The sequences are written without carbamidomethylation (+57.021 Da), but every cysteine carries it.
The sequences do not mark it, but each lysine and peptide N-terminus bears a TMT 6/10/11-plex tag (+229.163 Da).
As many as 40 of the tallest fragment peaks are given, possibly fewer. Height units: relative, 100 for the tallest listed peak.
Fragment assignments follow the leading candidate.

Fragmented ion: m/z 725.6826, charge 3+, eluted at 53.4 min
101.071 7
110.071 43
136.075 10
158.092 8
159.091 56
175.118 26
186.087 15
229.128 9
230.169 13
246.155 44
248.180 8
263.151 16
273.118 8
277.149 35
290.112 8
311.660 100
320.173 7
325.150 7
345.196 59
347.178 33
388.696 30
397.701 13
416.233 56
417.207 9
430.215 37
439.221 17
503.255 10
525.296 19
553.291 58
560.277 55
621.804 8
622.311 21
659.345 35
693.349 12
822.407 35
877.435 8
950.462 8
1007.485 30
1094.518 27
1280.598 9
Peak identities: 101.071 (immonium Q), 110.071 (immonium H), 136.075 (immonium Y), 158.092 (y1-17), 159.091 (immonium W), 175.118 (y1), 186.087 (GQ internal), 229.128 (y2-17), 230.169 (tag ion), 246.155 (y2), 273.118 (SGQ internal), 311.660 (b4^2), 347.178 (b5^2), 388.696 (b6-18^2), 397.701 (b6^2), 439.221 (b7-18^2), 503.255 (y5), 560.277 (y6), 622.311 (b4), 659.345 (y7), 693.349 (b5), 822.407 (y8), 877.435 (b7-18), 950.462 (y9), 1007.485 (y10), 1094.518 (y11), 1280.598 (y12)
Putative peptide: N(-nh3)AHSATTWSGQYVGGAEAR (likely)

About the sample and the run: Sample organism: Mus musculus. Sample conditions: material: CD4+ T cell blasts; extract: streptavidin affinity purification; mixed: p110δ-AviTag vs control pull-down, unstimulated vs TCR-stimulated. Proteins were cut into peptides with trypsin. Precursors were fragmented using HCD; instrument: Q Exactive Plus.